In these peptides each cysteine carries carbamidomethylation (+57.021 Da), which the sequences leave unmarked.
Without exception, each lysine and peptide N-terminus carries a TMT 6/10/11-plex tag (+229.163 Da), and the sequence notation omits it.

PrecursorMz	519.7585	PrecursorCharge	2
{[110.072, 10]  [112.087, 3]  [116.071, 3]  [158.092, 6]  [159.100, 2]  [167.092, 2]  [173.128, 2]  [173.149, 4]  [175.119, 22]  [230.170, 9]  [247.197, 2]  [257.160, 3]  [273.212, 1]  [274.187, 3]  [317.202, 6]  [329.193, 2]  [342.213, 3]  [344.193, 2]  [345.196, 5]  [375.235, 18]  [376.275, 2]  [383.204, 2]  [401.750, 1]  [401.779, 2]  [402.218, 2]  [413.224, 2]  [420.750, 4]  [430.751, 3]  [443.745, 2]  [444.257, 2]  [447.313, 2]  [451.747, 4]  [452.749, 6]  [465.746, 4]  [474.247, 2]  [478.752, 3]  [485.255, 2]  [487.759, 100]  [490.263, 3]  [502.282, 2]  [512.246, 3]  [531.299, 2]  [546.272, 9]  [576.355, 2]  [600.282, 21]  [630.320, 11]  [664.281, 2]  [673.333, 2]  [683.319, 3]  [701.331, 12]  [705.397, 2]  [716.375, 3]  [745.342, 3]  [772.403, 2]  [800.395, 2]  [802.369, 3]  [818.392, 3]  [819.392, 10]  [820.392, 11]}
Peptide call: DGM[+15.9949]DTVR
Confidence: 0.99
Modified residues: oxidation on M3
Chemical formula: C38[13C]4H72N11[15N]O16S
Theoretical neutral mass: 1037.5014 Da
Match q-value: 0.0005
Residues whose order the peaks leave open: none
Identified fragments: 112.087 imm. R-NH3, 158.092 y1-NH3, 175.119 y1, 230.170 tag ion, 257.160 y2-NH3, 274.187 y2, 317.202 a1, 345.196 b1, 375.235 y3, 402.218 b2, 485.255 b3-CH4SO, 487.759 p-CH4SO++, 490.263 y4, 600.282 b4-CH4SO, 630.320 y6-CH4SO, 664.281 b4, 701.331 b5-CH4SO, 800.395 b6-CH4SO

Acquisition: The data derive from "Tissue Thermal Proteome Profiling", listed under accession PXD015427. Species sampled: Rattus norvegicus. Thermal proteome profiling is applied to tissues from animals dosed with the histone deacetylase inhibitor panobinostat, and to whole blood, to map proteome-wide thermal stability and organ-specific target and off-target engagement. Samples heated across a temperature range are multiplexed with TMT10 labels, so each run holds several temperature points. The protease here was trypsin. Tandem mass spectra were obtained on Q Exactive by means of HCD fragmentation.